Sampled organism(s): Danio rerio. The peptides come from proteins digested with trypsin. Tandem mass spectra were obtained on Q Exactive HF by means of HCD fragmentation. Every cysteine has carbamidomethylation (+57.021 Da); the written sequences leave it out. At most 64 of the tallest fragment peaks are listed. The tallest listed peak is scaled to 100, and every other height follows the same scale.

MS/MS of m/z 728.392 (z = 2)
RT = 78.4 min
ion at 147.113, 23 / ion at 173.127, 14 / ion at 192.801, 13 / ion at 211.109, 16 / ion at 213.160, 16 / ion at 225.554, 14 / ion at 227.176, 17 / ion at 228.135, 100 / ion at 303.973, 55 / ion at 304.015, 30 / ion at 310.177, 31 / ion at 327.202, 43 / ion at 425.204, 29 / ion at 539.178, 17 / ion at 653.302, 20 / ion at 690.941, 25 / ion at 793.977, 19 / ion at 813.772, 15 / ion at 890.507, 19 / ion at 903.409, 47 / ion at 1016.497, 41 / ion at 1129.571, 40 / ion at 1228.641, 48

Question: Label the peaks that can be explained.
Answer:
m/z 147.113: y1
m/z 425.204: y3
m/z 903.409: y7
m/z 1016.497: y8
m/z 1129.571: y9
m/z 1228.641: y10
m/z 228.135: b2
m/z 327.202: b3
m/z 211.109: b2-NH3
m/z 310.177: b3-NH3
m/z 213.160: VL internal
m/z 227.176: LI internal

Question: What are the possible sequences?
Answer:
#1 VQVLITVYDYDK: 99%